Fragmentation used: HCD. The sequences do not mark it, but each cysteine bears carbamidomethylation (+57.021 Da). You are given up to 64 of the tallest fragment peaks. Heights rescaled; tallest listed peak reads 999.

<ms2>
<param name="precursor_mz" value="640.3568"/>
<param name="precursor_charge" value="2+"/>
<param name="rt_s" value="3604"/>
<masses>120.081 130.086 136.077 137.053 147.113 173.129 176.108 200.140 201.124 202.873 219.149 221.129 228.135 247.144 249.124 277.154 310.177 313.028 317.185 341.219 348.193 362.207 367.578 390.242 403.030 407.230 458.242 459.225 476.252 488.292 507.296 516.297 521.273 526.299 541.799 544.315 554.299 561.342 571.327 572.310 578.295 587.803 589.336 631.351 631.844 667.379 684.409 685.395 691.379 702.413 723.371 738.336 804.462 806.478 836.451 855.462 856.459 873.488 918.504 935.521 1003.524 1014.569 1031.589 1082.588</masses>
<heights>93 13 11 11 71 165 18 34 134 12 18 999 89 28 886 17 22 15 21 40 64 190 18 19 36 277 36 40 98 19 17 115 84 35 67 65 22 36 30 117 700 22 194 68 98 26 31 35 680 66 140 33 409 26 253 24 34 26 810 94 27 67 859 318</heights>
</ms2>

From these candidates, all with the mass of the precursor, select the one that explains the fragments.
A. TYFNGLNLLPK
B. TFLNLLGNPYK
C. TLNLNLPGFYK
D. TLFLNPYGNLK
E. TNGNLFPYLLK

Selected: B, TFLNLLGNPYK. Tally of matched b and y ions: 1 for A, 16 for B, 2 for C, 5 for D and 1 for E.

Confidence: confident
Identified fragments: 221.129 is a2, 249.124 is b2, 1031.589 is y9, 918.504 is y8, 578.295 is y5, 691.379 is y6, 804.462 is y7, 407.230 is y3, 589.336 is b5, 362.207 is b3, 572.310 is b5-17, 516.297 is y9(2+), 476.252 is b4, 631.844 is prec-17(2+), 120.081 is imm F, 228.135 is internal LN, 521.273 is y4, 147.113 is y1, 631.351 is prec-18(2+), 1014.569 is y9-17, 702.413 is b6, 459.225 is b4-17, 341.219 is internal LNL, 561.342 is a5, 458.242 is b4-18, 685.395 is b6-17, 856.459 is b8-17, 200.140 is internal LN-28, 684.409 is b6-18, 571.327 is b5-18, 873.488 is b8, 310.177 is y2, 130.086 is y1-17, 136.077 is imm Y